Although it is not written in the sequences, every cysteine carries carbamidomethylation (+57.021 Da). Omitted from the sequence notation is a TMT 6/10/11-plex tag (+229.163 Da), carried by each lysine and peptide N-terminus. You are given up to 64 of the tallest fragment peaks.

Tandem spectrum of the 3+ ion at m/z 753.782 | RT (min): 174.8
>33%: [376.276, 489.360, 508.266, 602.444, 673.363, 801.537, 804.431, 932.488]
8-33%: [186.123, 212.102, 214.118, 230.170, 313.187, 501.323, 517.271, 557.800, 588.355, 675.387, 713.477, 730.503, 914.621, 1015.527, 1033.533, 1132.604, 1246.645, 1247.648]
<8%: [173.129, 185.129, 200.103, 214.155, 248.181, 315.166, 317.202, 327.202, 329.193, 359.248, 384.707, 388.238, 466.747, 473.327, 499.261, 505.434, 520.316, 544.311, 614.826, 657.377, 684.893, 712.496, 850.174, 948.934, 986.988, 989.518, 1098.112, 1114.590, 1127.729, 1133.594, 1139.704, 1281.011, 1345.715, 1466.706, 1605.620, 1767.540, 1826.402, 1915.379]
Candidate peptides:
#1 TGLSSEQTVNVLAQILK - 99%
Formula: C94[13C]8H177N23[15N]2O31; Intensity explained: 75%; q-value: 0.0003; Source protein: General transcription factor IIF subunit 1 (GTF2F1, P35269); Residues: 482-498; Organism: Homo sapiens
Fragment ions: 185.129 (LA internal), 186.123 (VN-CO internal), 200.103 (AQ internal), 214.118 (VN internal), 230.170 (intact tag), 313.187 (VNV internal), 315.166 (TVN internal), 327.202 (NVL internal), 359.248 (y1-NH3), 376.276 (y1), 388.238 (b2), 473.327 (a3), 489.360 (y2), 501.323 (b3), 588.355 (b4), 602.444 (y3), 657.377 (b5-H2O), 675.387 (b5), 712.496 (y4-H2O), 713.477 (y4-NH3), 730.503 (y4), 801.537 (y5), 804.431 (b6), 914.621 (y6), 932.488 (b7), 1015.527 (b8-H2O), 1033.533 (b8), 1114.590 (b9-H2O), 1127.729 (y8), 1132.604 (b9), 1246.645 (b10), 1247.648 (b10 iso1), 1345.715 (b11)

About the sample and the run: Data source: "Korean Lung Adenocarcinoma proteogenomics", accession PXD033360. The sample material stems from Homo sapiens. Digestion: trypsin. The mass spectrometer used was Q Exactive, with HCD as the fragmentation method.